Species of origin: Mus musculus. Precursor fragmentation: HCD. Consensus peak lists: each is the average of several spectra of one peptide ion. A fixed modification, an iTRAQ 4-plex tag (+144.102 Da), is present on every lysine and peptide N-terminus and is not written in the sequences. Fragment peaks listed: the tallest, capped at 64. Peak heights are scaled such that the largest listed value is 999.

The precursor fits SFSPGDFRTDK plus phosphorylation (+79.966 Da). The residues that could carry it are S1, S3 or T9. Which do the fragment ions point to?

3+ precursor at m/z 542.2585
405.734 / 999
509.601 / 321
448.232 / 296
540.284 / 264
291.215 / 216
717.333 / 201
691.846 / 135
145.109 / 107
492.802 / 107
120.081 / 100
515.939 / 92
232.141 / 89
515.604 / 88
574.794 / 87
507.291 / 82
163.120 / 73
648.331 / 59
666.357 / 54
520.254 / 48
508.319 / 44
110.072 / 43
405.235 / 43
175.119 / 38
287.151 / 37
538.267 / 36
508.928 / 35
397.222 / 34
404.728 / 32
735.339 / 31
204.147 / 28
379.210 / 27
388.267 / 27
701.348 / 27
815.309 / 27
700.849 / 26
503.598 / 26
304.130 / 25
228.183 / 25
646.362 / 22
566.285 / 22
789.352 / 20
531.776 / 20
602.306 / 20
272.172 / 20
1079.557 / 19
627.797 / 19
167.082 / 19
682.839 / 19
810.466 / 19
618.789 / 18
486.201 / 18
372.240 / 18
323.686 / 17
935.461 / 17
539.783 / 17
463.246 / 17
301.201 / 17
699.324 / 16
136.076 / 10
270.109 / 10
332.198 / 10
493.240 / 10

Result: site S3, SFS(ph)PGDFRTDK. The assignment to S3 agrees with b1 at 232.141 and b2 at 379.210, while the assignment to S1 does not. The signal assigned to y5 2+ at 405.734, y3 at 507.291 and y8 2+ at 540.284 is compatible with S3 and not with T9.

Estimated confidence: 0.99
Fragment ions: immonium F = 120.08; whole tag = 145.11; a1 = 204.15; b1 = 232.14; internal PGD = 270.11; y1 = 291.22; y4-NH3 2+ = 323.69; y4 2+ = 332.20; b2 = 379.21; y5-NH3 2+ = 397.22; y5 2+ = 405.73; b3-H3PO4 = 448.23; y6 2+ = 463.25; y3 = 507.29; p-H3PO4 3+ = 509.60; internal DFRT = 520.25; y8-NH3 2+ = 531.78; y8 2+ = 540.28; y9-H3PO4 2+ = 574.79; b5-H3PO4 = 602.31; b10-H3PO4 2+ = 618.79; y4-NH3 = 646.36; y10-H3PO4 2+ = 648.33; b6-H3PO4 = 717.33; y5 = 810.47; b6 = 815.31; y8 = 1079.56